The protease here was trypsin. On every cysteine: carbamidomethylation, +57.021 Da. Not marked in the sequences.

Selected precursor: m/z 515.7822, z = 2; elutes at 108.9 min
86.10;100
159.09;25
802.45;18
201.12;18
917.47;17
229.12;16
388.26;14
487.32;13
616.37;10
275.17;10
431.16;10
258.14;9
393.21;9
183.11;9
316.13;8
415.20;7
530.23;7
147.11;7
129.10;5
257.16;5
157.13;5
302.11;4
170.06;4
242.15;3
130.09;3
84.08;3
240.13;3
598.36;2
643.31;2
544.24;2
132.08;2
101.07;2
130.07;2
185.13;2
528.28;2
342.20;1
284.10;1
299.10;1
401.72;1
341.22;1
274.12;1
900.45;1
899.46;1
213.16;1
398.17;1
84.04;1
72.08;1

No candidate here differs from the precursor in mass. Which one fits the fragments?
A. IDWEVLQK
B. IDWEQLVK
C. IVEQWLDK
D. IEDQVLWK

Answer: A

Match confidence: confident, 99%
Assigned peaks: 72.08 [imm(V)] | 84.04 [imm(E-H2O)] | 84.08 [imm(K-NH3)] | 86.10 [imm(L/I)] | 101.07 [imm(Q)] | 129.10 [y1-H2O] | 130.09 [y1-NH3] | 147.11 [y1] | 159.09 [imm(W)] | 201.12 [a2] | 213.16 [int VL] | 229.12 [b2] | 242.15 [int LQ] | 257.16 [y2-H2O] | 258.14 [y2-NH3] | 274.12 [int DW-CO] | 275.17 [y2] | 302.11 [int DW] | 316.13 [int WE] | 341.22 [int VLQ] | 342.20 [int EVL] | 388.26 [y3] | 393.21 [y6-NH3++] | 401.72 [y6++] | 415.20 [b3] | 431.16 [int DWE] | 487.32 [y4] | 528.28 [int WEVL] | 530.23 [int DWEV] | 544.24 [b4] | 598.36 [y5-H2O] | 616.37 [y5] | 643.31 [b5] | 802.45 [y6] | 899.46 [y7-H2O] | 900.45 [y7-NH3] | 917.47 [y7]